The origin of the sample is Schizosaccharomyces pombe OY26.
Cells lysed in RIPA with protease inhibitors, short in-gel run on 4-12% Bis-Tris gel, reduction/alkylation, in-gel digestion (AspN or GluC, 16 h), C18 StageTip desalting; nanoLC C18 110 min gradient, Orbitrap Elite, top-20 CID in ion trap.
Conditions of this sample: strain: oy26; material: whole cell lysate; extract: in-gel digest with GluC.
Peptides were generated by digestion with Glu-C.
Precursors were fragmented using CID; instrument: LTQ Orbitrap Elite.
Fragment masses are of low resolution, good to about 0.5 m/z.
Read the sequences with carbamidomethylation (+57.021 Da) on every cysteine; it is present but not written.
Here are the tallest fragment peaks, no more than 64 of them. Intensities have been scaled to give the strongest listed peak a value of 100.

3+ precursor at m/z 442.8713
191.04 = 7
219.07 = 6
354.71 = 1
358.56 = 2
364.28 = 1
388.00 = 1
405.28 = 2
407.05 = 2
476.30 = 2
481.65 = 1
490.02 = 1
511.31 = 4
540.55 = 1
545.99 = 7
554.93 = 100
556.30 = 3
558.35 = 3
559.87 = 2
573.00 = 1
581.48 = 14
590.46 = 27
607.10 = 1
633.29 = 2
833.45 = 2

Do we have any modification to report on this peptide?
No reportable modification.

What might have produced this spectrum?
FASMREEAEKE - near certain, 99%

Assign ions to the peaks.
a2 191.04, b2 219.07, y6-18(2+) 358.56, y8(2+) 511.31, y9-18(2+) 545.99, y9(2+) 554.93, b10-18(2+) or y10-18(2+) 581.48, y10(2+) or b10(2+) 590.46

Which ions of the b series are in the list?
b2.

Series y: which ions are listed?
y8 and y9.